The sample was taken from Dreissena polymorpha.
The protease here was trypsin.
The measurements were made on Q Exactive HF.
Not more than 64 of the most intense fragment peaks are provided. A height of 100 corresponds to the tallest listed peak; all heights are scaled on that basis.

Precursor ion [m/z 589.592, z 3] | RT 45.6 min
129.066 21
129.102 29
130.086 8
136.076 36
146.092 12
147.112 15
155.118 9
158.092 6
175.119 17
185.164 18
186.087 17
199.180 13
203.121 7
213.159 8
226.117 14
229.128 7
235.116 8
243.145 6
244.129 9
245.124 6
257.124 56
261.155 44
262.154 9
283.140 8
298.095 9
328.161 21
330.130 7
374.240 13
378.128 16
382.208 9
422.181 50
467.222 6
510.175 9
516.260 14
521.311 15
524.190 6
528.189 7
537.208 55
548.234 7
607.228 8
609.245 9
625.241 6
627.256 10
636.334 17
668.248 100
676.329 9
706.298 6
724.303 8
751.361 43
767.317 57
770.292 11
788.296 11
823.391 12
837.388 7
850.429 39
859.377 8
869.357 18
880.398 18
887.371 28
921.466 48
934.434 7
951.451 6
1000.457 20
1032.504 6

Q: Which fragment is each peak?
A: y5 (668.25), y6 (767.32), y4 (537.21), y3 (422.18), Imm-Y (136.08), b7 (887.37), b8 (1000.46), b7-18 (869.36), y7 (880.40), y1 (175.12), b6 (788.30), b6-18 (770.29), y2 (262.15), PHC[Carbamidomethyl]ETV internal (724.30), a7 (859.38), HC[Carbamidomethyl]ET internal (528.19), y1-17 (158.09), PHC[Carbamidomethyl]E internal (524.19), y2-17 (245.12), PHC[Carbamidomethyl]ET internal (625.24)

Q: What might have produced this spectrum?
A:
  YPHC[Carbamidomethyl]ETVLVMDC[Carbamidomethyl]SR 99%

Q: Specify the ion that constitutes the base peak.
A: m/z 668.248 is identified as y5, representing the last 5 residues (MDCSR), charge 1+.

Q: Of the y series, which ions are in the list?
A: y1, y2, y3, y4, y5, y6 and y7.